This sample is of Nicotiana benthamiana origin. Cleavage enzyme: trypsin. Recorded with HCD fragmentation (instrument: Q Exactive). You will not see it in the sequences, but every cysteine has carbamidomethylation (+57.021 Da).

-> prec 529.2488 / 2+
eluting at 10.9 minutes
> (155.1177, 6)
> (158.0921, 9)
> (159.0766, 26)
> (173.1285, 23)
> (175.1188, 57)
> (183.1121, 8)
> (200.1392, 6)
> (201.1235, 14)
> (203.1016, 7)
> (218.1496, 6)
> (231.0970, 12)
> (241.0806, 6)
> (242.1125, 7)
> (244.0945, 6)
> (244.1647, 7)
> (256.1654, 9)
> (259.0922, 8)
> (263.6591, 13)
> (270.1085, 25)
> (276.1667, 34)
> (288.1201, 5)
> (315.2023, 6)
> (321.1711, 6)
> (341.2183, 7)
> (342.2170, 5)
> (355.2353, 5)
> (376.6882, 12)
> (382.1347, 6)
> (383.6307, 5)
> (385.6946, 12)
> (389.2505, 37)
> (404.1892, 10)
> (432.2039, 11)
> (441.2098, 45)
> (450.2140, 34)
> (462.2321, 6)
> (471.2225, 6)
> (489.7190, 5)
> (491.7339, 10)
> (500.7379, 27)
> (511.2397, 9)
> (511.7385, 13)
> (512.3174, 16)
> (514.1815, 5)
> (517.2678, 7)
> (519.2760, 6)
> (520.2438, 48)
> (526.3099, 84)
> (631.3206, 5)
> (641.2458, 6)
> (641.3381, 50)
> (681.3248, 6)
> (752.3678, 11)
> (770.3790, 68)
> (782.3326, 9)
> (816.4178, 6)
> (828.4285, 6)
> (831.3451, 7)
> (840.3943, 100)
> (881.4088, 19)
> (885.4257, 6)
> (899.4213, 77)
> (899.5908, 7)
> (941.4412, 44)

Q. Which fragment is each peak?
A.
y(1) +R: 175.1188
y(2) +T: 276.1667
y(3) +L: 389.2505
y(4) +H: 526.3099
y(4)^2+: 263.6591
y(5) +D: 641.3381
y(5)^2+: 321.1711
y(6) +E: 770.3790
y(6)^2+: 385.6946
y(7) +E: 899.4213
y(7)^2+: 450.2140
y(8)^2+ +T: 500.7379
b(2) +GT: 159.0766
b(3) +E: 288.1201
b(7): 782.3326
y(1)-17: 158.0921
y(6)-18: 752.3678
y(6)-18^2+: 376.6882
y(7)-18: 881.4088
y(7)-18^2+: 441.2098
y(8)-18^2+: 491.7339
b(3)-18: 270.1085
b(5)-18: 514.1815
precursor-18^2+: 520.2438
int. TE-28: 203.1016
int. TE: 231.0970
int. EE-18: 241.0806
int. EE: 259.0922
int. EDH: 382.1347

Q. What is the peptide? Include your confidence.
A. GTEEDHLTR
ID confidence: very strong
Other possibilities: none close

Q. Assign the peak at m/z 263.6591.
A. m/z 263.6591: y(4)^2+, the last 4 residues (HLTR), charge 2+.

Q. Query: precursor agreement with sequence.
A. Theory gives m/z 529.2491; the error is then -0.5 ppm.